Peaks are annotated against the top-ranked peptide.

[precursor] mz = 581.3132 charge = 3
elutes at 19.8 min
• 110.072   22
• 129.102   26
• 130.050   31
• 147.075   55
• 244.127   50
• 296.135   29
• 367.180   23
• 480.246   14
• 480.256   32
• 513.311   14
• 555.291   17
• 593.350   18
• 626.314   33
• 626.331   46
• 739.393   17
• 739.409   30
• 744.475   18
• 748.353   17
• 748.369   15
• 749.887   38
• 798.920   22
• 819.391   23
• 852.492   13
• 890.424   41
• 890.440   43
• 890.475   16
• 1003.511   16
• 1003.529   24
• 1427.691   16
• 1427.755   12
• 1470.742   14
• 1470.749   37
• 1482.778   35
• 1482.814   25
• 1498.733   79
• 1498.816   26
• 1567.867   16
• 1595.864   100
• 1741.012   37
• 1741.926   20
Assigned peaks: imm H (110.072), y1-NH3 (130.050), y1 (147.075), int(ASH) (296.135), y5 (555.291), y6 (626.331), y7 (739.409), b7 (748.369), b8 (819.391), y8 (852.492), b9 (890.440), b10 (1003.529), b15 (1482.778), a16 (1567.867), b16 (1595.864), precursor (1741.926)
First choice: FKNTDAAAALLASHAIQ (99%)
PTMs: none
Chemical formula: C77H124N22O24
Theoretical neutral mass: 1740.9159 Da
Mass error: +1.1 ppm
Intensity explained: 45%
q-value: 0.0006
Organism: Homo sapiens
Stretches of unproven order: F1-A7, S13-A15

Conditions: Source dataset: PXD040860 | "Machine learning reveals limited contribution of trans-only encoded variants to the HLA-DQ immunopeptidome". Sample organism: Homo sapiens. Proteolytic digestion was not part of the sample preparation. Instrument for these spectra: TripleTOF 5600.